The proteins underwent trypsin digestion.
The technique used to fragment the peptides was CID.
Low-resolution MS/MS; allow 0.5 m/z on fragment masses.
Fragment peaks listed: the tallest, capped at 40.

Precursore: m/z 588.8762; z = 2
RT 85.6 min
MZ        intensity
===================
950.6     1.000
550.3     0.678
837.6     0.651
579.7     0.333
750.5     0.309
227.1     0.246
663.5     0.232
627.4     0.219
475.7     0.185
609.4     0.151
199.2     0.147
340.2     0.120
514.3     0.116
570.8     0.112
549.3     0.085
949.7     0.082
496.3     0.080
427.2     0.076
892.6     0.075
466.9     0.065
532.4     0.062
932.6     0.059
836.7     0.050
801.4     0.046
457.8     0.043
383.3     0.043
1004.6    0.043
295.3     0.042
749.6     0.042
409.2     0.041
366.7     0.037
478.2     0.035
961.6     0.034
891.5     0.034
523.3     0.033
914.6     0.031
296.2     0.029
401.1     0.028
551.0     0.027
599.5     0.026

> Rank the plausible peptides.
{"ILLSSLPGAAVK[Label:13C(6)15N(2)]": "99%"}

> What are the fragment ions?
a2+	199.2
b2+	227.1
b3+	340.2
y8-H2O++	366.7
b4-H2O+	409.2
b4+	427.2
y10++	475.7
b5-H2O+	496.3
b5+	514.3
y11-H2O++	523.3
y6+	550.3
parent-H2O++	579.7
a6+	599.5
b6-H2O+	609.4
b6+	627.4
y7+	663.5
y8+	750.5
y9+	837.6
y10-H2O+	932.6
y10+	950.6
b11-H2O+	1004.6

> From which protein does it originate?
DNA-directed RNA polymerase subunit alpha (rpoA, A6QJ66), residues 43 to 54.

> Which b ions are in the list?
b2, b3, b4, b5 and b6.

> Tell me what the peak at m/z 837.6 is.
m/z 837.6 is assigned as y9+, that is, the last 9 residues (SSLPGAAVK), charge 1+.